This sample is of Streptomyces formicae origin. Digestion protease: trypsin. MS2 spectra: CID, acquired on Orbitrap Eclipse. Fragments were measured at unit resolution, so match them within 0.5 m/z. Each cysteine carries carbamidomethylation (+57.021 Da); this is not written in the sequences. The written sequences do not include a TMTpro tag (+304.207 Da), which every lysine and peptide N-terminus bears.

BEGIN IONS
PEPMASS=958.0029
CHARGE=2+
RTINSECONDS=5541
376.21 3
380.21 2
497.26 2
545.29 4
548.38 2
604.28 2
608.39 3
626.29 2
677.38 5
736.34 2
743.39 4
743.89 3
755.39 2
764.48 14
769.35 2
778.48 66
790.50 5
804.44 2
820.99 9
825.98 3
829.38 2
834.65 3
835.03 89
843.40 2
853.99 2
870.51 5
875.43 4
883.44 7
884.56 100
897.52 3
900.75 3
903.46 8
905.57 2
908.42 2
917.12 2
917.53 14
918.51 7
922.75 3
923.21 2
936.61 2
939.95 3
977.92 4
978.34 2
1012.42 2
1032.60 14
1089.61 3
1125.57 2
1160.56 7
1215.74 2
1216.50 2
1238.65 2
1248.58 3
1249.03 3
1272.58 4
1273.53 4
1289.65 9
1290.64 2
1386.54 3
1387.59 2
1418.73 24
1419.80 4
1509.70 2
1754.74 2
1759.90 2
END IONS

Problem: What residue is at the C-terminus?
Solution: Glutamate, i.e. E.

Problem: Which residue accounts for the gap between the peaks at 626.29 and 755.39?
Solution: A difference of 129.10 is observed; it matches glutamate (E), residue mass 129.04.

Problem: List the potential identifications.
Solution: TAAELLEGAEEHLVE
Estimated confidence: 99%

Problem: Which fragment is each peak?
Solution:
* 497.26 = y4
* 548.38 = b3
* 608.39 = y5-H2O
* 626.29 = y5
* 677.38 = b4
* 755.39 = y6
* 778.48 = b12++
* 790.50 = b5
* 835.03 = b13++
* 883.44 = y8
* 884.56 = b14++
* 903.46 = b6
* 1032.60 = b7
* 1089.61 = b8
* 1125.57 = y10
* 1160.56 = b9
* 1289.65 = b10
* 1290.64 = b10 isotope
* 1418.73 = b11
* 1419.80 = b11 isotope

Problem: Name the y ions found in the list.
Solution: y4, y5, y6, y8 and y10.

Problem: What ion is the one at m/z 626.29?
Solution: Assignment for m/z 626.29: y5, i.e. the last 5 residues (EHLVE), charge 1+.